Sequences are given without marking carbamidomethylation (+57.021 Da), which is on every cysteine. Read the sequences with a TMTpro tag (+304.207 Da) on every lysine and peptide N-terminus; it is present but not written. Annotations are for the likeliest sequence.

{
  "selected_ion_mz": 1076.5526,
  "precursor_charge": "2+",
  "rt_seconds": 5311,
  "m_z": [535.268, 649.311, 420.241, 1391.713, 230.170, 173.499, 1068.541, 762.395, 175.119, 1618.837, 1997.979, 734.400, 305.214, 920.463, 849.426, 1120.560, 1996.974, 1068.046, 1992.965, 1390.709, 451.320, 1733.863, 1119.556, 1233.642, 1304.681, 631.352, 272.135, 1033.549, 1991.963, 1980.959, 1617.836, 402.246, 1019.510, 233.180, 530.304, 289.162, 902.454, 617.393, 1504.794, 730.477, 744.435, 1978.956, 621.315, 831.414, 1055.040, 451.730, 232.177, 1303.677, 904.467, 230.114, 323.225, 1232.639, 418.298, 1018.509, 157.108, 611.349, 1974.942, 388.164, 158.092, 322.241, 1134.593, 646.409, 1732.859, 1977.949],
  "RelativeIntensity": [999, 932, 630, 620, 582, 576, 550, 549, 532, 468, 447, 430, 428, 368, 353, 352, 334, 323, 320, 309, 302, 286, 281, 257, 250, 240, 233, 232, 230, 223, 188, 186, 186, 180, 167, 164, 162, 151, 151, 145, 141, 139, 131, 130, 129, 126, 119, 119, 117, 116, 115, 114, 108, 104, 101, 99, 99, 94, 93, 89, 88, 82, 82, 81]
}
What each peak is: 175.119 y1 | 289.162 y2 | 402.246 y3 | 530.304 y4 | 631.352 y5 | 744.435 y6 | 904.467 y7 | 1018.509 y8 | 1119.556 y9 | 1232.639 y10 | 1303.677 y11 | 1390.709 y12 | 1617.836 y14 | 1732.859 y15 | 420.241 b1 | 535.268 b2 | 649.311 b3 | 762.395 b4 | 849.426 b5 | 920.463 b6 | 1033.549 b7 | 1134.593 b8 | 157.108 y1-H2O | 158.092 y1-NH3 | 272.135 y2-NH3 | 831.414 b5-H2O | 902.454 b6-H2O | 621.315 a3 | 734.400 a4 | 1068.046 parent-NH3(2+) | 230.114 internal TQ | 388.164 internal NCI | 305.214 cleaved tag | 1068.541 parent-NH3(2+) isotope | 1120.560 y9 isotope
Best match: DDNISALTNCITQLNR
Conf.: secure, 99%
Mods: only the fixed ones | Formula: C82[13C]7H151N25[15N]2O32S | Calculated monoisotopic mass: 2151.0915 Da | Precursor mass error: -0.4 ppm | From protein: MIA SH3 domain ER export factor 3 (Mia3, A0ABK0LMS4) | Taxon: Rattus norvegicus | Precursor neutral mass: 2151.091 Da | Residues whose order the peaks leave open: none

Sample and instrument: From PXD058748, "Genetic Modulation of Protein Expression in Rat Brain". Species sampled: Rattus norvegicus. The sample: material: whole brain. Protease: trypsin. The fragmentation method was HCD, and the measurements were made on Orbitrap Fusion.